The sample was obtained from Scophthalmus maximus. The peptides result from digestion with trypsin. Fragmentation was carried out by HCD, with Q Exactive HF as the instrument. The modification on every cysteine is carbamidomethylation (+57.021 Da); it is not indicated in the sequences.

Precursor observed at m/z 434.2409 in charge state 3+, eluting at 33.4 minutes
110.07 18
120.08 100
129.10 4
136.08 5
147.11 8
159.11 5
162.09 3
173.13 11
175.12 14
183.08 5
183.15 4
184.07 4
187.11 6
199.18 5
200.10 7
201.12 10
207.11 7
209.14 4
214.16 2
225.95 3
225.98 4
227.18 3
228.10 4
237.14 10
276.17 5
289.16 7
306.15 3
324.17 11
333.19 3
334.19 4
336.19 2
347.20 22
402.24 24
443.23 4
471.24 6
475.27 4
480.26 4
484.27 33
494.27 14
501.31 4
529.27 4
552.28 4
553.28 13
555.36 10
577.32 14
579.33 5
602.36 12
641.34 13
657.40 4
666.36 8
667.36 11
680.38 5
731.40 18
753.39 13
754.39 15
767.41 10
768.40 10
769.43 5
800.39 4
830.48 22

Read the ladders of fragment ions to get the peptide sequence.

Given a precursor m/z of 434.2409 and a charge of 3+, the neutral mass equals 1299.701 Da.

y ladder (C-terminus first), start = water + proton (19.018):
y1 175.12: +156.10 = R
y2 289.16: +114.04 = N
y3 402.24: +113.08 = L/I
y4 501.31: +99.07 = V
y5 602.36: +101.05 = T
y6 731.40: +129.04 = E
y7 830.48: +99.08 = V
From the last y ion to the whole peptide (MH+): 470.23 = unidentified residues

Starting from a proton (1.007), the b series reads from the N-terminus:
b? 471.24: +470.23 = unidentified residues
b? 800.39: +329.15 = unidentified residues

Sequence with mass gaps: {470.23}VETVLNR. Read L as L or I.

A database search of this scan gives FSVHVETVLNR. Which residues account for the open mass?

- FSVH: calculated 470.228, observed 470.23
Whole peptide: calculated 1299.694 Da, measured 1299.701.

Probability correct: 0.99
Peak identities: 175.12 (y1); 289.16 (y2); 402.24 (y3); 501.31 (y4); 602.36 (y5); 731.40 (y6); 830.48 (y7); 484.27 (y8^2+); 577.32 (y10^2+); 471.24 (b4); 800.39 (b7); 475.27 (y8-H2O^2+); 207.11 (a2); 159.11 (int SV-CO); 173.13 (int TV-CO); 187.11 (int SV); 201.12 (int TV); 209.14 (int VH-CO); 237.14 (int VH); 306.15 (int SVH-H2O); 324.17 (int SVH); 110.07 (immonium H); 120.08 (immonium F)